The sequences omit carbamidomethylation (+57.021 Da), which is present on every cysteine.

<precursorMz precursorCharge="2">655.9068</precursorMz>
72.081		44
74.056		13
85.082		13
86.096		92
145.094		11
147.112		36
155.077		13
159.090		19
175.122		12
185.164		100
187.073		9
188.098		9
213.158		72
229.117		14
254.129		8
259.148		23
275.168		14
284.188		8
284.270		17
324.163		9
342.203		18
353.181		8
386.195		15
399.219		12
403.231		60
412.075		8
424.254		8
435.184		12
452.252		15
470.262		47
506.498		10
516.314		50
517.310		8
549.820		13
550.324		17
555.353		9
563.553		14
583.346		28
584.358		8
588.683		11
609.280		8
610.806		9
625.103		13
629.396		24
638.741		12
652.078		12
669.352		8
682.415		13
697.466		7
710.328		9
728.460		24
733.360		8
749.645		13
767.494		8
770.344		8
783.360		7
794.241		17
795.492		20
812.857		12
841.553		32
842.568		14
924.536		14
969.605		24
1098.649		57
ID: LVEGALVLIQQK - almost certain, 99%
PTMs: none | Formula: C60H107N15O17 | Calculated monoisotopic mass: 1309.7969 Da | Precursor mass error: +1.6 ppm | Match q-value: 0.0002 | Protein: Putative nitronate monooxygenase (L484_010808, W9SAP4) | Position in protein: 317-328 | Residues the ladder does not order: L1-V2
Fragment ions:
72.081: immonium V
86.096: immonium L/I
147.112: y1
185.164: a2
187.073: int EG
213.158: b2
229.117: int VE
275.168: y2
342.203: b3
399.219: b4
403.231: y3
452.252: b5-H2O
470.262: b5
516.314: y4
549.820: y10++
550.324: y10++ isotope
583.346: b6
629.396: y5
682.415: b7
728.460: y6
795.492: b8
841.553: y7
969.605: y9
1098.649: y10

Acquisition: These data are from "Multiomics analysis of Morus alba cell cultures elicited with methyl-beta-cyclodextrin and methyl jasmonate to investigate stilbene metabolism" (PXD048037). organism=Morus alba. The sample: material: suspension culture cells; extract: total protein, phenol extraction, tryptic digest; time: 48 h. Proteins were digested with trypsin. The measurements used 6550 iFunnel Q-TOF LC/MS as the mass spectrometer and CID for fragmentation.